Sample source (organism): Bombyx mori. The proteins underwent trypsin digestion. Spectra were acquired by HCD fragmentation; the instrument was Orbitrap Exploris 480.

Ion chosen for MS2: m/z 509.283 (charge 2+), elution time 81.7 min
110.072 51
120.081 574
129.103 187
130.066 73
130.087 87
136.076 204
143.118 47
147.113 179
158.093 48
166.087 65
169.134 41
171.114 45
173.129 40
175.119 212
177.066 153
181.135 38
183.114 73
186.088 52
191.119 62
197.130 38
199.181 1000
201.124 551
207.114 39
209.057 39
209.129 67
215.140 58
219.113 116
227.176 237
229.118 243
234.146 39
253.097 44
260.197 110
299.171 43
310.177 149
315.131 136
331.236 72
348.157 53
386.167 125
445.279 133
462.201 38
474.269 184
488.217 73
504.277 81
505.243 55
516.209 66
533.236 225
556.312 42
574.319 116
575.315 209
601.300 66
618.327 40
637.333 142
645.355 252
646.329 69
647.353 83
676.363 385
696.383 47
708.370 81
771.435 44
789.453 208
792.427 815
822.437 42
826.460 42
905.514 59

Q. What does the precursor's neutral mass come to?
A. Neutral mass: 1016.551 Da; formula: (m/z − 1.00728) × 2.

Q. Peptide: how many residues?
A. Peptide length = 9 residues.

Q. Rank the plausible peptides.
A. DLLTASLER
ID confidence: 99%

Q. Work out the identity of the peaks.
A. 175.119 = y1, 504.277 = y4, 575.315 = y5, 676.363 = y6, 789.453 = y7, 229.118 = b2, 158.093 = y1-NH3, 771.435 = y7-H2O, 201.124 = a2
Probably mixed in: LIFAENAIK, charge 2, m/z 509.80; its peaks: 147.113 = y1, 227.176 = b2, 260.197 = y2, 331.236 = y3, 445.279 = b4, 574.319 = y5, 645.355 = y6, 792.427 = y7, 905.514 = y8